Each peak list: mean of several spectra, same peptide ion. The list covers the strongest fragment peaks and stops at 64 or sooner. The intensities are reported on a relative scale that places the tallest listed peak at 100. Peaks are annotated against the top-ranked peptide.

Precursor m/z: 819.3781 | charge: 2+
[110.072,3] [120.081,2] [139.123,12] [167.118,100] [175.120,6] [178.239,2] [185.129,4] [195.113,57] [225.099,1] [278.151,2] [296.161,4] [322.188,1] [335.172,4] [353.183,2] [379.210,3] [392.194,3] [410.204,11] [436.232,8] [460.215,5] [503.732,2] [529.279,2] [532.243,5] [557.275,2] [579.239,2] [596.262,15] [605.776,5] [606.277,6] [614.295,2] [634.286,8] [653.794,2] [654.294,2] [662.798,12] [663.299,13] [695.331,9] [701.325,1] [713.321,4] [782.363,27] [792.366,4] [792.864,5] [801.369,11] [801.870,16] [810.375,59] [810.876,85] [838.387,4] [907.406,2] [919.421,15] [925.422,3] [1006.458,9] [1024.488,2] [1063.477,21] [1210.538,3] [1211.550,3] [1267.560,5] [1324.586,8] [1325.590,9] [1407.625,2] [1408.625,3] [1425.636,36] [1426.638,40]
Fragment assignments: 175.120 [y1 +R], 322.188 [y2 +F], 379.210 [y3 +G], 436.232 [y4 +G], 596.262 [y5 +C(+57.02)], 695.331 [y6 +V], 782.363 [y7 +S], 919.421 [y8 +H], 460.215 [y8++], 1006.458 [y9 +S], 503.732 [y9++], 1063.477 [y10 +G], 532.243 [y10++], 1210.538 [y11 +F], 605.776 [y11++], 1267.560 [y12 +G], 634.286 [y12++], 1324.586 [y13 +G], 662.798 [y13++], 1425.636 [y14 +T], 713.321 [y14++], 579.239 [y5-NH3], 653.794 [y13-H2O++], 1407.625 [y14-H2O], 195.113 [b2-H2O], 296.161 [b3-H2O], 353.183 [b4-H2O], 410.204 [b5-H2O], 557.275 [b6-H2O], 614.295 [b7-H2O], 701.325 [b8-H2O], 838.387 [b9-H2O], 925.422 [b10-H2O], 1024.488 [b11-H2O], 185.129 [a2], 810.375 [prec-H2O++], 225.099 [internal SH], 110.072 [imm H], 120.081 [imm F], 606.277 [y11++ isotope], 654.294 [y13-H2O++ isotope], 663.299 [y13++ isotope], 810.876 [prec-H2O++ isotope], 1211.550 [y11 isotope], 1325.590 [y13 isotope], 1408.625 [y14-H2O isotope], 1426.638 [y14 isotope]
ID: (+42.01)-GLTGGFGSHSVC(+57.02)GGFR, probability 0.99
Mods: acetylation on the N-terminus and carbamidomethylation on C12
Elemental formula: C70H104N22O22S
Calculated mass: 1636.7416 Da
Explained intensity: 77%
Bonds covered: 14 of 15

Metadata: The sample comes from Homo sapiens. Spectra were acquired by HCD fragmentation.